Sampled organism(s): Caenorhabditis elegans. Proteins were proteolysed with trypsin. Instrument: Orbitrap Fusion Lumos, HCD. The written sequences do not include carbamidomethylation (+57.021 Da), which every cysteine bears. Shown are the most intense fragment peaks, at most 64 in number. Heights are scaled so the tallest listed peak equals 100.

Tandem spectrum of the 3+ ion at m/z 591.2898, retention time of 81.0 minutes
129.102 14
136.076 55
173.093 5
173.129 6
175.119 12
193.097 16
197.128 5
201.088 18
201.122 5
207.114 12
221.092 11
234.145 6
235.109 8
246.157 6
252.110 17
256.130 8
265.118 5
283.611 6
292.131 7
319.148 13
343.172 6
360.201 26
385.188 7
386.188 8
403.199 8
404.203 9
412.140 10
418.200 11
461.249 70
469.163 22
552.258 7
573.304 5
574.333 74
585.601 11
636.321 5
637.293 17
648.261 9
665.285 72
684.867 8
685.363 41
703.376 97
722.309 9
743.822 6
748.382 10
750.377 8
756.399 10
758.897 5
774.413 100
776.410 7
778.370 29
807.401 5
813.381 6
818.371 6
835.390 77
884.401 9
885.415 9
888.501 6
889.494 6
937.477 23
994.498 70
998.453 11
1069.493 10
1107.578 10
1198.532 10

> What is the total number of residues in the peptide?
16 residues long.

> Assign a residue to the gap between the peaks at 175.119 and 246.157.
The gap is 71.038, which matches alanine (A), residue mass 71.037.

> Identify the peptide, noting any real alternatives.
- NHCGPVIGYAELTNAR [0.99]

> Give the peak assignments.
m/z 175.119: y1
m/z 246.157: y2
m/z 360.201: y3
m/z 461.249: y4
m/z 574.333: y5
m/z 703.376: y6
m/z 774.413: y7
m/z 937.477: y8
m/z 994.498: y9
m/z 1107.578: y10
m/z 252.110: b2
m/z 412.140: b3
m/z 469.163: b4
m/z 283.611: b5 2+
m/z 665.285: b6
m/z 778.370: b7
m/z 835.390: b8
m/z 418.200: b8 2+
m/z 998.453: b9
m/z 1069.493: b10
m/z 1198.532: b11
m/z 343.172: y3-NH3
m/z 685.363: y6-H2O
m/z 756.399: y7-H2O
m/z 648.261: b6-NH3
m/z 818.371: b8-NH3
m/z 637.293: a6
m/z 750.377: a7
m/z 807.401: a8
m/z 173.093: internal AE-CO
m/z 193.097: internal GY-CO
m/z 197.128: internal PV
m/z 201.088: internal AE
m/z 207.114: internal YA-CO
m/z 221.092: internal GY
m/z 235.109: internal YA
m/z 292.131: internal GYA
m/z 136.076: imm Y

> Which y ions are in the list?
y1, y2, y3, y4, y5, y6, y7, y8, y9 and y10.

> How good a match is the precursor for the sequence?
Calculation gives m/z 591.2897, hence an error of +0.2 ppm.

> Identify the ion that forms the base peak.
The peak at m/z 774.413 is assigned to y7, which represents the last 7 residues (AELTNAR), charge 1+.